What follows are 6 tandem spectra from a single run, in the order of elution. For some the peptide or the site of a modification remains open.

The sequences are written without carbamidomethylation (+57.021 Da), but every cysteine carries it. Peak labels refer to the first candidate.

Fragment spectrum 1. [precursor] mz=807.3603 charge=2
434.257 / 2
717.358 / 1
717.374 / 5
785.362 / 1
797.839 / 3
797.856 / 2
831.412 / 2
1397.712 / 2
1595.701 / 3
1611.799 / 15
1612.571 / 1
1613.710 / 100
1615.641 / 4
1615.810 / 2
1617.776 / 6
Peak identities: 434.257 (y3 +MRK) | 717.374 (y6 +PAD) | 831.412 (y7 +N) | 1613.710 (p)
Top hit: [Gln->pyro-Glu]-QGGGSGGGNQNPADMRK
Confidence: about even
Neutral mass: 1612.706 Da

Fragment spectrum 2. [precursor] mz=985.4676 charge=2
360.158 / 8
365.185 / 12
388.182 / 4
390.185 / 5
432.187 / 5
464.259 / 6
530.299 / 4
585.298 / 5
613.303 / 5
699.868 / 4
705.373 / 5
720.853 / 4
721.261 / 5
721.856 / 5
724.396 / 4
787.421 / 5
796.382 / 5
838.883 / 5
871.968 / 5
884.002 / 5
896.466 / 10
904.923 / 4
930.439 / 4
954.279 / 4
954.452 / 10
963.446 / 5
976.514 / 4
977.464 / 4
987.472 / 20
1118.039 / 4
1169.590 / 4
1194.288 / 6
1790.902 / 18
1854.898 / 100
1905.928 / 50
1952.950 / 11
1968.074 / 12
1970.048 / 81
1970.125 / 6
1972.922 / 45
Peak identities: 365.185 (y3 +MSK) | 464.259 (y4 +V) | 1854.898 (y16) | 360.158 (b3 +DPF) | 787.421 (b7) | 1790.902 (y16-CH4SO) | 613.303 (b6-H2O)
Top hit: DPFATVRPMM[Oxidation]TQDVMSK
Confidence: about even
Other candidates: DPFATVRPM[Oxidation]MTQDVMSK (about even)
These differ only in where the modification sits.
Neutral mass: 1968.921 Da

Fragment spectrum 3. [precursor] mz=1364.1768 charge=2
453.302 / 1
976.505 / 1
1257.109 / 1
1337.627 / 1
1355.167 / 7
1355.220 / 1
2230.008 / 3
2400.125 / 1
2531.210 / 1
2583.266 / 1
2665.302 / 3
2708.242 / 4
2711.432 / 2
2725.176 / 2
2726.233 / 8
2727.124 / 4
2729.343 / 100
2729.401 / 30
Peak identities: 976.505 (y8) | 2230.008 (y18) | 2400.125 (y20 +VA) | 1257.109 (y21 2+ +I) | 1355.167 (p-H2O 2+)
Top hit: TLIVAPYTTHCYSPFPTQCLMVK
Confidence: about even
Neutral mass: 2726.339 Da

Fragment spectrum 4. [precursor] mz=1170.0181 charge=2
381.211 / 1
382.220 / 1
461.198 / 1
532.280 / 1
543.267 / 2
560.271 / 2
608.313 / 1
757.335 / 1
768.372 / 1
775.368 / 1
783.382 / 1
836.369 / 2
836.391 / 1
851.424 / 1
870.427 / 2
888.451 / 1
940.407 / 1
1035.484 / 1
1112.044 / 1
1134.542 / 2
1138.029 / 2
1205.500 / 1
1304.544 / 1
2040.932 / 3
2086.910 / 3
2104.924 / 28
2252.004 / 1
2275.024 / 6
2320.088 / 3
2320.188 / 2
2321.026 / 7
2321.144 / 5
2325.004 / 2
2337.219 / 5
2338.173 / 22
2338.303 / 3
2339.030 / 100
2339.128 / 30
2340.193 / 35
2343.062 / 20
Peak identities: 381.211 (y3 +FSK) | 783.382 (y7) | 1205.500 (y10 +CDM[Oxidation]) | 1304.544 (y11 +V) | 2104.924 (y18) | 2252.004 (y19 +F) | 461.198 (b4) | 560.271 (b5 +V) | 775.368 (b7 +NT) | 888.451 (b8 +L) | 1035.484 (b9 +M[Oxidation]) | 1134.542 (b10 +V) | 2040.932 (y18-CH4SO) | 2086.910 (y18-H2O) | 870.427 (b8-H2O) | 532.280 (a5) | 2339.030 (p)
Top hit: SFPEVNTLM[Oxidation]VCDM[Oxidation]SSDIFSK
Confidence: almost certain
Formula: C99H155N23O36S3
Backbone bonds with an ion: 10 of 19
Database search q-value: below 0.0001
Neutral mass: 2338.022 Da

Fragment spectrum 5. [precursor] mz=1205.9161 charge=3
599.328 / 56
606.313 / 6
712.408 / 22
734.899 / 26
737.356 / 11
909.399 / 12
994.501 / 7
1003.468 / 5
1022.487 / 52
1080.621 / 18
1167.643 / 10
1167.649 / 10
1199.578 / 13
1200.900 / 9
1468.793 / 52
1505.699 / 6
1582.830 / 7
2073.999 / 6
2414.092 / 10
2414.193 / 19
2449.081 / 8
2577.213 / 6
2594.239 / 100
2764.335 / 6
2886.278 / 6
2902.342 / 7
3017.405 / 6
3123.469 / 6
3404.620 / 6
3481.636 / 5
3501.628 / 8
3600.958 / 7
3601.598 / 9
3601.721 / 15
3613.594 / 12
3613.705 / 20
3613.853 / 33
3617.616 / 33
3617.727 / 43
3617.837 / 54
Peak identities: 599.328 (y5) | 712.408 (y6 +L) | 1080.621 (y10) | 1167.649 (y11 +S) | 1468.793 (y14 +PGF) | 734.899 (y14 2+) | 1582.830 (y15 +N) | 2073.999 (y19) | 2594.239 (y23) | 2764.335 (y25 +GI) | 1505.699 (y27 2+ +MD) | 3123.469 (y28 +L) | 606.313 (b5) | 737.356 (b6 +M) | 909.399 (b8 +DG) | 1022.487 (b9 +I) | 2449.081 (b21) | 3017.405 (b27) | 2577.213 (y23-NH3) | 2886.278 (b26-H2O)
Top hit: SEYILMDGIPYM[Oxidation]LEM[Oxidation]NTNPGFSPASILPQQAR
Confidence: highly likely
Formula: C159H247N39O51S3
Backbone bonds with an ion: 13 of 31
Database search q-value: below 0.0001
Neutral mass: 3614.726 Da

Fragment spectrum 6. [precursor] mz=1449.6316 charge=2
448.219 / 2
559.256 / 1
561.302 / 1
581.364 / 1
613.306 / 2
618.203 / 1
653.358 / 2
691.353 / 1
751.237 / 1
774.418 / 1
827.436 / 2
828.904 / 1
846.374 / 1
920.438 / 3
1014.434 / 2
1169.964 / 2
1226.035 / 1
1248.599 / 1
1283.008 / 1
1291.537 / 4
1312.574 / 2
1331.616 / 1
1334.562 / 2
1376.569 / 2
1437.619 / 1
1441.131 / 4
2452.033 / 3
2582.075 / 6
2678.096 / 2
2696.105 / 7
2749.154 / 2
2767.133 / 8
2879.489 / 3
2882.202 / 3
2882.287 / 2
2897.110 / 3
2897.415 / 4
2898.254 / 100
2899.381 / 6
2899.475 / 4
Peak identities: 448.219 (y4) | 561.302 (y5 +L) | 920.438 (y8 +TEE) | 751.237 (b6) | 1226.035 (b20 2+) | 2582.075 (b21 +M) | 1291.537 (b21 2+) | 2696.105 (b22 +N) | 2767.133 (b23 +A) | 618.203 (b5-H2O) | 1283.008 (b21-NH3 2+) | 2678.096 (b22-H2O) | 2749.154 (b23-H2O) | 1441.131 (p-NH3 2+) | 2898.254 (p)
Top hit: FEEDDDVQNVYHNMEITEELMNAL
Confidence: highly likely
Formula: C123H184N30O47S2
Backbone bonds with an ion: 7 of 23
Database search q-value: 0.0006
Neutral mass: 2897.249 Da

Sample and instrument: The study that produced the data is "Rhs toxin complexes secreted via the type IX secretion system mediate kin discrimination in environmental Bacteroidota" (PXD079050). The sample was taken from Chryseobacterium nematophagum. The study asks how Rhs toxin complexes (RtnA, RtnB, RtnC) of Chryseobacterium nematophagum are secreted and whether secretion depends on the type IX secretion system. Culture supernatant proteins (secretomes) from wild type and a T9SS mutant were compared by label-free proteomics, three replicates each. Experimental condition: material: culture supernatant (secreted proteins); time: overnight culture; extract: TCA precipitation. Protein digestion was performed with trypsin. Mass spectrometer: timsTOF HT.